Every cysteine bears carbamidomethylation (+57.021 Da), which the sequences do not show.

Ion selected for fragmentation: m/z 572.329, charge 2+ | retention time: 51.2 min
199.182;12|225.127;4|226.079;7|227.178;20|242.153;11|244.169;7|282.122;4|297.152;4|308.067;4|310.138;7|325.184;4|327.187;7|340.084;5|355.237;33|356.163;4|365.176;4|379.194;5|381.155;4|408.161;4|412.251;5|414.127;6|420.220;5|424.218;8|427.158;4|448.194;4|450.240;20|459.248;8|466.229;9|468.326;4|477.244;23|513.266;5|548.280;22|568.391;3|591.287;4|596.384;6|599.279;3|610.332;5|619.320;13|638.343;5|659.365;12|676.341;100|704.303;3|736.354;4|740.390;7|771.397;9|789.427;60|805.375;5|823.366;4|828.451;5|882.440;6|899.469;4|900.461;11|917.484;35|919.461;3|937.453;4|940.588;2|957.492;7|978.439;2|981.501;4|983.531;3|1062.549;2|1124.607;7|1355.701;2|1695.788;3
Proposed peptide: LLQLGAAGSASR (confidence 0.99)
Modified residues: none; Share of listed intensity explained: 62%; Cleavages seen: 7 of 11; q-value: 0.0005; Observed mass: 1142.643 Da
Identified fragments:
199.182;12 (a2)|225.127;4 (?)|226.079;7 (?)|227.178;20 (b2)|242.153;11 (internal LQ)|244.169;7 (?)|282.122;4 (?)|297.152;4 (?)|308.067;4 (?)|310.138;7 (?)|325.184;4 (?)|327.187;7 (?)|340.084;5 (?)|355.237;33 (b3)|356.163;4 (?)|365.176;4 (?)|379.194;5 (?)|381.155;4 (?)|408.161;4 (?)|412.251;5 (?)|414.127;6 (?)|420.220;5 (y4)|424.218;8 (?)|427.158;4 (?)|448.194;4 (?)|450.240;20 (y10-H2O++)|459.248;8 (y10++)|466.229;9 (?)|468.326;4 (b4)|477.244;23 (y5)|513.266;5 (?)|548.280;22 (y6)|568.391;3 (?)|591.287;4 (?)|596.384;6 (b6)|599.279;3 (?)|610.332;5 (?)|619.320;13 (y7)|638.343;5 (?)|659.365;12 (?)|676.341;100 (y8)|704.303;3 (?)|736.354;4 (?)|740.390;7 (?)|771.397;9 (?)|789.427;60 (y9)|805.375;5 (?)|823.366;4 (?)|828.451;5 (?)|882.440;6 (?)|899.469;4 (y10-H2O)|900.461;11 (y10-NH3)|917.484;35 (y10)|919.461;3 (?)|937.453;4 (?)|940.588;2 (?)|957.492;7 (?)|978.439;2 (?)|981.501;4 (?)|983.531;3 (?)|1062.549;2 (?)|1124.607;7 (?)|1355.701;2 (?)|1695.788;3 (?)

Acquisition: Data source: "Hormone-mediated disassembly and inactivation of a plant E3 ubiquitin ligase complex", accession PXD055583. Sample: Arabidopsis thaliana. The digesting enzyme was trypsin. What were the spectra measured on? TripleTOF 5600.